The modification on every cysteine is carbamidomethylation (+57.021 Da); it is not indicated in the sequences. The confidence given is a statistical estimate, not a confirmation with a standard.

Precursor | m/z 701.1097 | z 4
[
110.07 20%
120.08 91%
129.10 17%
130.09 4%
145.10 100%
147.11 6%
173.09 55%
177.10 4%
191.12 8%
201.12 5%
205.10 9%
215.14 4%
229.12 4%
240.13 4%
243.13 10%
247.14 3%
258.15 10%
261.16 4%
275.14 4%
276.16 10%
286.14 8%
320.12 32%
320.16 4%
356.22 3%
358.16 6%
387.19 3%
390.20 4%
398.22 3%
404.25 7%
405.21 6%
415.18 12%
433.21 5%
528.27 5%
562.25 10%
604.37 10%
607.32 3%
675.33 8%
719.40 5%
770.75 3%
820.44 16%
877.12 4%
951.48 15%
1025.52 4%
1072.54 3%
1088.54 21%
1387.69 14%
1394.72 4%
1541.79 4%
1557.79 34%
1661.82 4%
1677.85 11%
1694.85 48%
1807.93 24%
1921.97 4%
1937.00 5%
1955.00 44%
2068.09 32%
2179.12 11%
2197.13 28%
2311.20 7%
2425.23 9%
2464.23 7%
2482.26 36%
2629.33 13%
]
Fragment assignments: a2 145.10 | immonium F 120.08 | b2 173.09 | y15 1694.85 | y17 1955.00 | y22 2482.26 | y14 1557.79 | y18 2068.09 | int(FGD) 320.12 | y19 2197.13 | y16 1807.93 | y9 1088.54 | immonium H 110.07 | y1-H2O 129.10 | y7 820.44 | y8 951.48 | y12 1387.69 | y23 2629.33 | int(GDLE) 415.18 | y19-H2O 2179.12 | y2-H2O 258.15 | int(LE) 243.13 | y5 604.37 | y2 276.16 | y21 2425.23 | int(FG) 205.10 | int(GDL) 286.14 | y3 404.25 | y1 147.11 | int(DLE) 358.16 | int(SL) 201.12 | y6 719.40 | int(FGDL) 433.21 | y17-H2O 1937.00 | y1-NH3 130.09 | int(FG-CO) 177.10 | int(IF) 261.16 | b3 320.16 | y23 3+ 877.12 | int(DL) 229.12 | int(LE-CO) 215.14 | int(EIF) 390.20 | int(FLH) 398.22 | int(LEI) 356.22
First choice: TAFGDLEIFLHGLGLEHMTDSLKEK
How sure: confident
PTMs: none
Formula: C126H197N31O39S
Calculated monoisotopic mass: 2800.4106 Da
Matched intensity: 88%
Bonds covered: 18 of 24
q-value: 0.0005
Protein match: Ankyrin repeat, SAM and basic leucine zipper domain-containing protein 1 (Asz1, Q8VD46)
Position in protein: 274-298
Organism: Mus musculus
Neutral mass: 2800.410 Da
Termini: one end was not made by the enzyme
Residues the ladder does not order: T1-A2, D5-L6, G12-L13, G14-E16, S21-L22

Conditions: The sample is from Mus musculus. Conditions of this sample: material: testis; genotype: wild type; time: adult; extract: immunoprecipitate. The sample was digested using trypsin. Mass spectrometer: Q Exactive. Processing: isotope clusters collapsed and converted to charge 1; other peaks left as measured.